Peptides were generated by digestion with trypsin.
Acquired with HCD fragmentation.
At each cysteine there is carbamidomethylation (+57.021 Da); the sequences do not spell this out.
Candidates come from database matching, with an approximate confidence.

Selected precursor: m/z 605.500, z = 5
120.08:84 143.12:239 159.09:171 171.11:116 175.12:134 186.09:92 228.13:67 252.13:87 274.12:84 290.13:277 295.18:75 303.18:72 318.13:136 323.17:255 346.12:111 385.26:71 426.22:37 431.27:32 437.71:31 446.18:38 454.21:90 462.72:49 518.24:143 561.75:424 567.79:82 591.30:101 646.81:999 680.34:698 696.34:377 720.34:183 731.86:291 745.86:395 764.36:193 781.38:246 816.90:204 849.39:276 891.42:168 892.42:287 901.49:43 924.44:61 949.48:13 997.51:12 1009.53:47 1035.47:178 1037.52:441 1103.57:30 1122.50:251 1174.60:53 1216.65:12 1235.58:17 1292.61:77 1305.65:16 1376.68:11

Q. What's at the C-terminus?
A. R = arginine.

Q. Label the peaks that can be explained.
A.
175.12 → y1
303.18 → y2
431.27 → y3
591.30 → y4
720.34 → y5
849.39 → y6
1035.47 → y7
518.24 → y7^2
1122.50 → y8
561.75 → y8^2
1235.58 → y9
1292.61 → y10
646.81 → y10^2
696.34 → y11^2
731.86 → y12^2
186.09 → b2
346.12 → b3
924.44 → b8
462.72 → b8^2
1037.52 → b9
567.79 → b10^2
680.34 → b13^2
745.86 → b14^2
781.38 → b15^2
816.90 → b16^2
454.21 → b8-17^2
318.13 → a3
1009.53 → a9
143.12 → internal AV-28
171.11 → internal AV
228.13 → internal AVG
252.13 → internal PPG
274.12 → internal CI
323.17 → internal PPGA
159.09 → imm(W)

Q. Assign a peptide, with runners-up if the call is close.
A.
  GQCIKEAHLPPGAMAAVGLSWEECKQR: 0.99

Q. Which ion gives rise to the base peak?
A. mz=646.81; ion=y10^2; description=the last 10 residues (GLSWEECKQR), charge 2+

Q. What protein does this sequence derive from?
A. Fatty acid synthase (FASN, P49327), residues 607 to 633.

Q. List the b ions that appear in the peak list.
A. b2, b3, b8, b9, b10, b13, b14, b15 and b16.

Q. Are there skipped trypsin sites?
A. No cut occurred after K5 and K25, so the count is 2.